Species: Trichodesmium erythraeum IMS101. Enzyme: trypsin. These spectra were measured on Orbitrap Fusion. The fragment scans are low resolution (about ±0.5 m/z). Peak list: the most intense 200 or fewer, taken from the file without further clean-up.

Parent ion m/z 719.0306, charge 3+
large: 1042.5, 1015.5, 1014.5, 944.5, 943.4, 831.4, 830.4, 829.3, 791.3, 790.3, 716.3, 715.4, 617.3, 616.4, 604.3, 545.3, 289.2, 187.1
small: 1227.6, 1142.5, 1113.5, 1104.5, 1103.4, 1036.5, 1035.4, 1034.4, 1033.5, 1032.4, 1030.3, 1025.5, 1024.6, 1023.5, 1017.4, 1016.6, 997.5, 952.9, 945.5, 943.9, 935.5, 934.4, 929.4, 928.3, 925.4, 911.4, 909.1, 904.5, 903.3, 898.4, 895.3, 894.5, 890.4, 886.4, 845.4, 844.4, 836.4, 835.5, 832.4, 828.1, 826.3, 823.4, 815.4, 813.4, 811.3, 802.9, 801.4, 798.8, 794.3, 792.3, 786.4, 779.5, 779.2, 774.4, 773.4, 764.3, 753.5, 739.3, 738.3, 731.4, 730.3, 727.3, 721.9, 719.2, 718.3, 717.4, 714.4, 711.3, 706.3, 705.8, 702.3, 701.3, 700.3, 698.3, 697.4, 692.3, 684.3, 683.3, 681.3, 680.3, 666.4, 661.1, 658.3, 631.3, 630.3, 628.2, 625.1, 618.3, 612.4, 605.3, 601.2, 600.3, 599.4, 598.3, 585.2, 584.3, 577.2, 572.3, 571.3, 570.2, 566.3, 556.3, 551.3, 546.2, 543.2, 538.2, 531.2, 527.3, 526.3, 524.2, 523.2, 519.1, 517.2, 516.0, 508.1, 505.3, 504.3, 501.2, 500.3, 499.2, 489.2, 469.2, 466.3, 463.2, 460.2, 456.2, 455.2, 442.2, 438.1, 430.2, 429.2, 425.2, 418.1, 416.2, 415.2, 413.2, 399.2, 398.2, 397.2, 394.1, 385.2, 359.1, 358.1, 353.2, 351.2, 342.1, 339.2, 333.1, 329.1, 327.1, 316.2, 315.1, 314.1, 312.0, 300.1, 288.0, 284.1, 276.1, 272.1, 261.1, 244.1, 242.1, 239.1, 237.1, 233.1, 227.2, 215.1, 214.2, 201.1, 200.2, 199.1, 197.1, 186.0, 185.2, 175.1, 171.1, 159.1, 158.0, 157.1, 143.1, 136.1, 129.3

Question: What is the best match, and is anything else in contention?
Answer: QKPNDDQILAEIWSLDNR
Confidence: fairly confident, 90%

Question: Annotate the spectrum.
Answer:
  157.1 y1-H2O
  159.1 Imm-W
  175.1 y1
  239.1 b2-H2O
  272.1 y2-NH3
  289.2 y2
  517.2 y4
  566.3 b5-NH3
  604.3 y5
  605.3 y5 iso1
  680.3 b6-H2O
  683.3 b12 2+
  698.3 b6
  790.3 y6
  791.3 y6 iso1
  826.3 b7
  844.4 y14 2+
  1015.5 y8-NH3
  1016.6 y8-NH3 iso1

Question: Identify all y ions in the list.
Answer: y1, y2, y4, y5, y6 and y14.